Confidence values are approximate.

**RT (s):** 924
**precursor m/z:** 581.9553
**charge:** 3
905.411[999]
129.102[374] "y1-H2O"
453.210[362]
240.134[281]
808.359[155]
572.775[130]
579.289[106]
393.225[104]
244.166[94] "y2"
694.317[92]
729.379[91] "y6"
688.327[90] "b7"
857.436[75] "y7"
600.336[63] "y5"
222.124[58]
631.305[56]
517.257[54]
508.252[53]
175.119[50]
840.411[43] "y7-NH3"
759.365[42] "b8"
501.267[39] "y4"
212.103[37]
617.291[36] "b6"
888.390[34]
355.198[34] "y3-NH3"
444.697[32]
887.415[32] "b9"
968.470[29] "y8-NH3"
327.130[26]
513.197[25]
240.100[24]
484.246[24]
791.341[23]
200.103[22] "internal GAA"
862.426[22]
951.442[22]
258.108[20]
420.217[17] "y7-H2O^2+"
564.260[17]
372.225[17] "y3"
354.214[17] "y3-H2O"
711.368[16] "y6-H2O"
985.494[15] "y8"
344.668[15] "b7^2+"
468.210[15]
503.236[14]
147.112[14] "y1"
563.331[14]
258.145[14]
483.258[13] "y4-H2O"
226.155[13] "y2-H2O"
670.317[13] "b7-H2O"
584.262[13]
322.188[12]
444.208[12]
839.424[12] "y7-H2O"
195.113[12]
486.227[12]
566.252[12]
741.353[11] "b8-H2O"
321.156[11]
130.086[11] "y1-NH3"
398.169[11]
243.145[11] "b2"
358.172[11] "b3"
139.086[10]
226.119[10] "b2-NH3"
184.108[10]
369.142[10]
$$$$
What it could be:
1. NKDTTGAAQQEVEQPK	very high, 99%
Mods: none
Theoretical neutral mass: 1742.8435 Da
Precursor mass error: +0.3 ppm
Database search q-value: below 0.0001
Observed mass: 1742.844 Da
Order not fixed by the main ion series: N1-K2, T4-G6
Probably co-isolated: EKPNDADAFR, charge 2, m/z 581.78; its peaks: y1 175.119, b2 258.145, y2 322.188, y3 393.225, y4 508.252, y5 579.289, y6 694.317, y7 808.359, y8 905.411

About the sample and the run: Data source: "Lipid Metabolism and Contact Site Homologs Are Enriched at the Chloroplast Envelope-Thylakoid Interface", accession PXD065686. Sample organism: Lathyrus oleraceus. Conditions of this sample: material: chloroplast membrane fraction; extract: sucrose gradient membrane fraction, in-gel tryptic digest. Proteolysis: trypsin. MS/MS acquired on Orbitrap Eclipse.